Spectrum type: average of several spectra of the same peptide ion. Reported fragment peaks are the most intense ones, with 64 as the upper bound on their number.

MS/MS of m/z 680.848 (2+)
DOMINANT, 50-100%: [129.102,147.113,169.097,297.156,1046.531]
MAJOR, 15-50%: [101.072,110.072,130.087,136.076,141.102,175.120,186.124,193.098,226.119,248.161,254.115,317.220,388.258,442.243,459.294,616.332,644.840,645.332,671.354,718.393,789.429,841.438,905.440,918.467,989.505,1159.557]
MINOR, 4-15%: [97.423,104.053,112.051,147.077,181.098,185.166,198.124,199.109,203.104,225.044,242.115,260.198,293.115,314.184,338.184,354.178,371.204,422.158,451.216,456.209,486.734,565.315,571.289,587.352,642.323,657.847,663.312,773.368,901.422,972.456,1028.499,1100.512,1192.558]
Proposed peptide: AGK(cm)GAEAMQAAGLK
Match confidence: 0.99
Elemental formula: C56H97N17O20S
Monoisotopic mass: 1359.6816 Da
Explained intensity: 43%
Protein match: Periplasmic chaperone PpiD (ppiD, P0ADY1)
Residues: 512-525
Order not shown by the fragments: G2-K3
What each peak is:
147.11	y1
260.20	y2
317.22	y3
388.26	y4
459.29	y5
587.35	y6
718.39	y7
789.43	y8
918.47	y9
989.51	y10
1046.53	y11
645.33	y13++
129.10	y1-H2O
130.09	y1-NH3
297.16	b3-H2O
354.18	b4-H2O
101.07	a2
104.05	immonium M

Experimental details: Taxonomy: Escherichia coli. Fragmentation was done with HCD.